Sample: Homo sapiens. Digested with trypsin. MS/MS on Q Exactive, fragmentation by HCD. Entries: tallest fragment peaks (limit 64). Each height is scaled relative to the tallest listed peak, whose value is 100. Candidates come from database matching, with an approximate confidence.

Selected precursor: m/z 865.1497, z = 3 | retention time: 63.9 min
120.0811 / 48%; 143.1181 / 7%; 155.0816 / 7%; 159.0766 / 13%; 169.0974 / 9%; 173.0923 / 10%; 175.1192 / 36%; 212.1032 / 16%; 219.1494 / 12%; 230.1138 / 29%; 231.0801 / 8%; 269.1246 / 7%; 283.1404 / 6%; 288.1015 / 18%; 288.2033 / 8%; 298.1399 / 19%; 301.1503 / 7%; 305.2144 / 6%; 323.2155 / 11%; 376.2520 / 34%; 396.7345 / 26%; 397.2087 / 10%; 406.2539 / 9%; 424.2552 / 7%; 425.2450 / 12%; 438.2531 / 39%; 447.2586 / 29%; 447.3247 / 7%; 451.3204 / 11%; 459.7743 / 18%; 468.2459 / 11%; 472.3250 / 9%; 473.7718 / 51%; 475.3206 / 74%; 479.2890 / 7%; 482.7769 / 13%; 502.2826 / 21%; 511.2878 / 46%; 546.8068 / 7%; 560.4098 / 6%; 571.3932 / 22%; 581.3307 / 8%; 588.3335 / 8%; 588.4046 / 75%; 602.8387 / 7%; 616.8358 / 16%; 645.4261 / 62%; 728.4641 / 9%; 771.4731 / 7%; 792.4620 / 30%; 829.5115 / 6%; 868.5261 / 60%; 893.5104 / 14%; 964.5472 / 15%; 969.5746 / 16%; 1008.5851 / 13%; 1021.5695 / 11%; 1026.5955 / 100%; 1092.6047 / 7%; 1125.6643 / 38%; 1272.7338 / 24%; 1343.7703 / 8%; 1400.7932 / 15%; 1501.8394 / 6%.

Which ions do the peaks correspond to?
175.1192 -> y1 +R | 288.2033 -> y2 +I | 472.3250 -> y4 +AL | 571.3932 -> y5 +V | 771.4731 -> y7 +AE | 868.5261 -> y8 +P | 969.5746 -> y9 +T | 1026.5955 -> y10 +G | 1125.6643 -> y11 +V | 1272.7338 -> y12 +F | 1343.7703 -> y13 +A | 1400.7932 -> y14 +G | 1501.8394 -> y15 +T | 376.2520 -> b1 +[+304.2071]-A | 475.3206 -> b2 +V | 588.4046 -> b3 +I | 645.4261 -> b4 +G | 792.4620 -> b5 +M[+15.9949] | 893.5104 -> b6 +T | 964.5472 -> b7 +A | 1021.5695 -> b8 +G | 1092.6047 -> b9 +A | 1008.5851 -> y10-H2O | 728.4641 -> b5-CH4SO | 829.5115 -> b6-CH4SO | 447.3247 -> a2 | 560.4098 -> a3 | 155.0816 -> internal TA-H2O | 159.0766 -> internal TG | 169.0974 -> internal PA | 173.0923 -> internal TA | 212.1032 -> internal TAG-H2O | 230.1138 -> internal TAG | 298.1399 -> internal PAE | 301.1503 -> internal TAGA | 397.2087 -> internal PAEV | 468.2459 -> internal PAEVA | 581.3307 -> internal PAEVAL | 120.0811 -> Imm-F | 305.2144 -> whole tag

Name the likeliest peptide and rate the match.
[+304.2071]-AVIGM[+15.9949]TAGATGAFVGTPAEVALIR
Confidence: 99%

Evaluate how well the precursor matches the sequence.
The mass error is +0.1 ppm, as the calculated m/z is 865.1496.

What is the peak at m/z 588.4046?
The peak at m/z 588.4046 is b3: the first 3 residues (AVI), charge 1+.